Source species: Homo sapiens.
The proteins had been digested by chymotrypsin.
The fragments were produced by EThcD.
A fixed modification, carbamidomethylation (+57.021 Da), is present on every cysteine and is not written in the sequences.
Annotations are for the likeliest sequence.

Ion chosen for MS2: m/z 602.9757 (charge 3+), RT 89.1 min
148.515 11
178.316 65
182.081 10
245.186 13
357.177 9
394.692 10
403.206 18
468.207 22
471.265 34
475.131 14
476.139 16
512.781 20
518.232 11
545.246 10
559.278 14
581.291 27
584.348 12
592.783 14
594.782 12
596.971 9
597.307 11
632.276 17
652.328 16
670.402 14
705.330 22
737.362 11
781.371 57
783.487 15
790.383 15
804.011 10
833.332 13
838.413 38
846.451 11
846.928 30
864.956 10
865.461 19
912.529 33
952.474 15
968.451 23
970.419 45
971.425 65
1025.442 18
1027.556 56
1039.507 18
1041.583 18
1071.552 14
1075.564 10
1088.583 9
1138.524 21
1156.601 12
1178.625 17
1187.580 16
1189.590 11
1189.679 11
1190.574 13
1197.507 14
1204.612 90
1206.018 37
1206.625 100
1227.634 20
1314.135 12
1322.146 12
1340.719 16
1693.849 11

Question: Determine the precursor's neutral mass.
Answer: Result 1805.905 Da; calc: (m/z − 1.00728) × 3.

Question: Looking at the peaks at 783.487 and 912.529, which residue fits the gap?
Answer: Spacing 129.042 -> glutamate (E), residue mass 129.043.

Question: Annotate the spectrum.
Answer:
  245.186 y2 +LL
  670.402 z6
  783.487 z7 +L
  912.529 z8 +E
  1027.556 z9 +D
  1156.601 z10 +E
  1227.634 z11 +A
  1340.719 z12 +L
  838.413 b14++
  468.207 c3 +M[+15.9949]RM[+15.9949]
  581.291 c4 +L
  652.328 c5 +A
  781.371 c6 +E
  1025.442 c8 +DE
  1138.524 c9 +L
  705.330 c11++ +RD
  790.383 c13++ +AV
  846.928 c14++ +L
  596.971 parent-H2O+++
  597.307 parent-H2O+++ isotope

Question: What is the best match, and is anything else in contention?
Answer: M[+15.9949]RM[+15.9949]LAEDELRDAVLL (99%)

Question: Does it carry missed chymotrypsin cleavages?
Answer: The chain stayed uncut after L4, L9 and L14, which makes 3.

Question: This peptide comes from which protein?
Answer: ADP-ribosylation factor 1 (ARF1, P84077), residues 108 to 122 (not unique: other genes encoding it, 1).